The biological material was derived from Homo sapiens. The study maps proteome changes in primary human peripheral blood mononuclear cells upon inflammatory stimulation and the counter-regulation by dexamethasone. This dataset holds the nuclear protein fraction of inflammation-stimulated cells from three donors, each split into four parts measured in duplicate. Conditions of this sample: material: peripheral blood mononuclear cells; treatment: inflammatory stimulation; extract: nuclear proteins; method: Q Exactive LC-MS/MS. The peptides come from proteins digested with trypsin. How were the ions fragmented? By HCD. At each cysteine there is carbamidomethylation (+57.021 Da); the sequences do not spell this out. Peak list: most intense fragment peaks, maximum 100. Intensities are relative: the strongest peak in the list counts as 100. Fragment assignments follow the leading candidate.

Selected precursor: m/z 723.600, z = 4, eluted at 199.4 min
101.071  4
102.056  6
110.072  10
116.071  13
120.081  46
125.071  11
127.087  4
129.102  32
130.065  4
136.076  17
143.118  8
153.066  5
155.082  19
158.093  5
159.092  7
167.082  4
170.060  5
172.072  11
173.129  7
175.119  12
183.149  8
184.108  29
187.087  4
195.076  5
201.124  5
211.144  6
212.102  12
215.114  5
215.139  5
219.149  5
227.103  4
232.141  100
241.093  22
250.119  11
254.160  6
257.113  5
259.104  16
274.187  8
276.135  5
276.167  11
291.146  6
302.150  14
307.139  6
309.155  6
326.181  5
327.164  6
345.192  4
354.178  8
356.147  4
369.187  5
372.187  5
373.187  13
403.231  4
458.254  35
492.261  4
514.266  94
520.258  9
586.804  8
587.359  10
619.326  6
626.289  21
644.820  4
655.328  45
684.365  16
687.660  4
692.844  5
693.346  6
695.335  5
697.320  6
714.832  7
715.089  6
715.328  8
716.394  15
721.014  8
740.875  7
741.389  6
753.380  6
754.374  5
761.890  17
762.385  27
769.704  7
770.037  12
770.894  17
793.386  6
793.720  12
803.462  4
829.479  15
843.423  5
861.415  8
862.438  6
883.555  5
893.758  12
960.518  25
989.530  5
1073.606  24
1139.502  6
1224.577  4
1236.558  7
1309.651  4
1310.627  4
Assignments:
E immonium: 102.06
F immonium: 120.08
y1-NH3: 158.09
y1: 175.12
a2: 184.11
b2-NH3: 195.08
b2: 212.10
y2-NH3: 215.11
y2: 232.14
internal GFA: 276.14
b3-H2O: 291.15
internal PGF: 302.15
b3: 309.16
internal DPR: 369.19
internal PGFA: 373.19
y8 2+: 458.25
y14 3+: 514.27
internal PGFAF: 520.26
y11 2+: 586.80
internal PGFAFV: 619.33
internal PRDAAD: 626.29
y18 3+: 687.66
y14-H2O 2+: 761.89
y14-NH3 2+: 762.39
y20 3+: 769.70
y20 3+ 13C: 770.04
y14 2+: 770.89
y21 3+: 793.39
y21 3+ 13C: 793.72
y23 3+: 861.42
y24 3+: 893.76
Likeliest peptide: NPPGFAFVEFEDPRDAADAVRELDGR picked at isotope +1 (confidence 0.90)
Modified residues: none
Chemical formula: C127H188N36O42
Theoretical neutral mass: 2889.3682 Da
Share of listed intensity explained: 48%
Neutral mass: 2890.371 Da (M+1 peak)